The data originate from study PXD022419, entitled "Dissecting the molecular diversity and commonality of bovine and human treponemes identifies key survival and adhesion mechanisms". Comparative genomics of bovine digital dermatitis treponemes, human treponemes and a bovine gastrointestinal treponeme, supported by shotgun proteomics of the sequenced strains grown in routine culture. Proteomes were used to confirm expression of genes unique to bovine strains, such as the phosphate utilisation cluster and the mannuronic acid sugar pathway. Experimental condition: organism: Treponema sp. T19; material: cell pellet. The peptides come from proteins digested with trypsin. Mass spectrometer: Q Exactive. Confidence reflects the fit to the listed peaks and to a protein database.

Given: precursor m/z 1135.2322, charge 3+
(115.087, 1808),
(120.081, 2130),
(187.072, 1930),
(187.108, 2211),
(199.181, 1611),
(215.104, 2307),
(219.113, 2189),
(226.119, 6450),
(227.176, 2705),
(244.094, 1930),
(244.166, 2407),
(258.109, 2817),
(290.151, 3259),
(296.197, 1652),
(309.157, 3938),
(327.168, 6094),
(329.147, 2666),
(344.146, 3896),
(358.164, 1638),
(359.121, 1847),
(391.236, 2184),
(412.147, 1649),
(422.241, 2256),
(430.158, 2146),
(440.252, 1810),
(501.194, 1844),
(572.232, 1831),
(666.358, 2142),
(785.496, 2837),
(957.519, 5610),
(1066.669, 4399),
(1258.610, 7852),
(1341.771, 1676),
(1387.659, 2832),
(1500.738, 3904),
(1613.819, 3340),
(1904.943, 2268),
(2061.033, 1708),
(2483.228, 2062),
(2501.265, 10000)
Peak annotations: 120.081: imm. F; 187.072: int. DA; 199.181: int. LL-CO; 219.113: int. AF; 226.119: int. PQ; 227.176: int. LL; 244.094: b3+; 258.109: int. ADA; 290.151: int. AAF; 309.157: int. PQT-H2O; 327.168: int. PQT; 329.147: int. ADAA; 359.121: b4+; 412.147: b5-H2O+; 430.158: b5+; 440.252: int. IPQT; 501.194: b6+; 572.232: b7+; 666.358: y6+; 957.519: y8+; 1258.610: y11+; 1387.659: y12+; 1500.738: y13+; 1613.819: y14+; 2501.265: y22+
Interpretation: GDADAAAFAIPQTIGVYELLEGEDYKTGAVYR
ID confidence: highly likely
Other possibilities: none in contention
Calculated mass: 3402.6620 Da
Cleavages seen: 12 of 31
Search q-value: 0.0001
Protein: Phosphate/phosphite/phosphonate ABC transporter, periplasmic binding protein (HMPREF9195_00024, A0AA87TFY4)
Residues: 223-254